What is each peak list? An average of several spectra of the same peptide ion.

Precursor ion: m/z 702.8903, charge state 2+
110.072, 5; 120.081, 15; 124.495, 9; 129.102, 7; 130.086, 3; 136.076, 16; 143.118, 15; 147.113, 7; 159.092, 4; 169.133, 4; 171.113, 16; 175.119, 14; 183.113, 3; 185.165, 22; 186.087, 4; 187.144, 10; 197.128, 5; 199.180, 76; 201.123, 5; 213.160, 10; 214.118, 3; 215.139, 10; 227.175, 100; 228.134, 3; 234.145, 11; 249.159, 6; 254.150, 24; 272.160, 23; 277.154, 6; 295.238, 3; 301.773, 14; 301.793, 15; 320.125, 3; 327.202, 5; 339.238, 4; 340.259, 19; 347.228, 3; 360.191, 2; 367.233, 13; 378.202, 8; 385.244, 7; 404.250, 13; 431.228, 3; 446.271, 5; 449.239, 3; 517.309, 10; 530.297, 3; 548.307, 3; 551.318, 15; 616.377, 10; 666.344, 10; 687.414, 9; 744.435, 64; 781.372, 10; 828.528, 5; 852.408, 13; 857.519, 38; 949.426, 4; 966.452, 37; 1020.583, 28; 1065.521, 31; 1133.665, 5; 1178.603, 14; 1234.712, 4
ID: LLIVNADDFGLSK 0.99
PTMs: none; Chemical formula: C64H105N15O20; Theoretical neutral mass: 1403.7660 Da; Intensity explained: 55%; Backbone bonds with an ion: 11 of 12; From protein: Chitooligosaccharide deacetylase ChbG (chbG, P37794); Organism: Escherichia coli
Interpreted peaks:
147.113 → y1
234.145 → y2
347.228 → y3
404.250 → y4
551.318 → y5
666.344 → y6
781.372 → y7
852.408 → y8
966.452 → y9
1065.521 → y10
1178.603 → y11
227.175 → b2
340.259 → b3
129.102 → y1-H2O
130.086 → y1-NH3
949.426 → y9-NH3
199.180 → a2
143.118 → int GL-CO
171.113 → int GL
183.113 → int LS-H2O
185.165 → int IV-CO
186.087 → int NA
201.123 → int LS
213.160 → int IV
214.118 → int VN
320.125 → int DFG
327.202 → int IVN
120.081 → F immonium

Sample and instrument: Species sampled: Escherichia coli. The experiment used HCD for fragmentation.